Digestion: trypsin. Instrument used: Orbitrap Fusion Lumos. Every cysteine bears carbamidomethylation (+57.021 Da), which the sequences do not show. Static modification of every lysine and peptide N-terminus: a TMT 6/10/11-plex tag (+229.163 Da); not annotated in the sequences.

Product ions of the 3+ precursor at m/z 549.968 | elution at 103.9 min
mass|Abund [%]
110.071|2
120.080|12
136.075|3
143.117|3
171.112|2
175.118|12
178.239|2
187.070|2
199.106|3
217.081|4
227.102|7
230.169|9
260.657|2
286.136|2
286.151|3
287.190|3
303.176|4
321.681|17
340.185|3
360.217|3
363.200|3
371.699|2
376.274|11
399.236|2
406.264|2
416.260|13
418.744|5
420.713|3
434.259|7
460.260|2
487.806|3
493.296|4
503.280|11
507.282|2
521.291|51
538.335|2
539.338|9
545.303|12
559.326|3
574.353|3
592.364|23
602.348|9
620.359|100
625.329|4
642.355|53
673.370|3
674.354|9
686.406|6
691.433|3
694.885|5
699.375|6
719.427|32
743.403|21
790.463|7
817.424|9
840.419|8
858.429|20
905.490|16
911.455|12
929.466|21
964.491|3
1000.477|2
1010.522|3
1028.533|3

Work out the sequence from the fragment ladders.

The precursor appears at m/z 549.968 with charge 3+; its neutral mass is 1646.882 Da.

y ladder from the C-terminus, baseline water + proton = 19.018:
y1 175.118: +156.100 = R
y2 303.176: +128.058 = Q
y3 416.260: +113.084 = L/I
y4 545.303: +129.043 = E
y5 642.355: +97.052 = P
y6 743.403: +101.048 = T
y7 858.429: +115.026 = D
y8 929.466: +71.037 = A
y9 1028.533: +99.067 = V
From the final y ion to the full peptide (MH+): 619.36 = a gap, left open

Take a proton (1.007) as the start and read the b series from the N-terminus:
b1 287.190: +286.183 = G with the terminal +229.16
b2 434.259: +147.069 = F
b3 521.291: +87.032 = S
b4 620.359: +99.068 = V
b5 719.427: +99.068 = V
b6 790.463: +71.036 = A
b7 905.490: +115.027 = D

The peptide assignment is GFSVVADTPELQR, for which the calculated mass is 1646.883 Da. The ladders do not distinguish L from I.

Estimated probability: 99%
Assigned peaks: 175.12: y1, 303.18: y2, 416.26: y3, 545.30: y4, 642.36: y5, 321.68: y5^2, 743.40: y6, 858.43: y7, 929.47: y8, 1028.53: y9, 287.19: b1, 434.26: b2, 521.29: b3, 620.36: b4, 719.43: b5, 790.46: b6, 905.49: b7, 286.15: y2-17, 399.24: y3-17, 625.33: y5-17, 363.20: y6-18^2, 840.42: y7-18, 420.71: y7-18^2, 911.46: y8-18, 1010.52: y9-18, 503.28: b3-18, 602.35: b4-18, 406.26: a2, 493.30: a3, 592.36: a4, 691.43: a5, 143.12: internal VA-28, 171.11: internal VA, 187.07: internal AD, 199.11: internal TP, 217.08: internal DT, 227.10: internal PE, 340.19: internal PEL, 120.08: F immonium, 230.17: cleaved tag